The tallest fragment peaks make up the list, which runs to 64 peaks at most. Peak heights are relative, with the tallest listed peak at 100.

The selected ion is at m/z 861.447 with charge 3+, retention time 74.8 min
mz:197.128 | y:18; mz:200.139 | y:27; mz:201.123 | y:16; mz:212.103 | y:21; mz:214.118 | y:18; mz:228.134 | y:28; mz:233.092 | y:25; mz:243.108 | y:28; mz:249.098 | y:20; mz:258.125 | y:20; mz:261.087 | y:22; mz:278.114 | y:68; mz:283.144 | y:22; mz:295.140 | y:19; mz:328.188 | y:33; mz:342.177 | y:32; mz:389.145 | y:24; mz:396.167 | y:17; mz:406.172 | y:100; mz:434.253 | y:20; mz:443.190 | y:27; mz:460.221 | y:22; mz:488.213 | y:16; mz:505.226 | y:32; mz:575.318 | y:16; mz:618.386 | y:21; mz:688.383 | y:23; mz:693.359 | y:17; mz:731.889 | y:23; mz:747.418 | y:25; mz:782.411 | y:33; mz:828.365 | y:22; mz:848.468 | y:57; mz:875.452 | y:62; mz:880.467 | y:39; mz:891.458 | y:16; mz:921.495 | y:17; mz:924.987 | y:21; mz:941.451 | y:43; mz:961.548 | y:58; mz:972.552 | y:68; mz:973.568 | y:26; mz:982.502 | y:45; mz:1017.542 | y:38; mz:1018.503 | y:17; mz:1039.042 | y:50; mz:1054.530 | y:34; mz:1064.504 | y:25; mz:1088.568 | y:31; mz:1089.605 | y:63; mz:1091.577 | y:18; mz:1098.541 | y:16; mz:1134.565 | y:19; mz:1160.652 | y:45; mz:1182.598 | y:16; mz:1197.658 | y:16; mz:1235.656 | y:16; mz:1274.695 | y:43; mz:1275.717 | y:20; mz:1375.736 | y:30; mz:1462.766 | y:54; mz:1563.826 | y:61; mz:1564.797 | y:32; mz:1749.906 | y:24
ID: YNQVIDVWTSTNAQLTELAMKR as its M+1 isotope [very likely, 90%]
Modifications: none; Chemical formula: C113H181N31O36S; Bonds covered: 17 of 21; Order taken from the database: Y1-N2, L18-A19, M20-R22
Peak identities: QV-CO internal = 200.139, QV internal = 228.134, NQ internal = 243.108, b2-NH3 = 261.087, b2 = 278.114, VID internal = 328.188, NQV internal = 342.177, b3-NH3 = 389.145, b3 = 406.172, y3 = 434.253, b4-NH3 = 488.213, y5 = 618.386, y12^2+ = 688.383, y13^2+ = 731.889, y6 = 747.418, y14^2+ = 782.411, y7 = 848.468, y15^2+ = 875.452, y16^2+ = 924.987, y8 = 961.548, y17^2+ = 982.502, b8 = 1018.503, y18^2+ = 1039.042, y19^2+ = 1088.568, y9 = 1089.605, y10 = 1160.652, y11 = 1274.695, y12 = 1375.736, y13 = 1462.766, y14 = 1563.826, y15 = 1749.906

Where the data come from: Sample: Maribacter sp. MAR_2009_72. Sample details: strain: MAR_2009_72 (DSM 29384); material: cells; medium: HaHa_100V with 0.3 g/L casamino acids; treatment: galactose; dose: 2 g/L; time: harvest at OD600 0.25. The protein sample was treated with trypsin for digestion. Note that the data were acquired on Q Exactive HF with HCD fragmentation.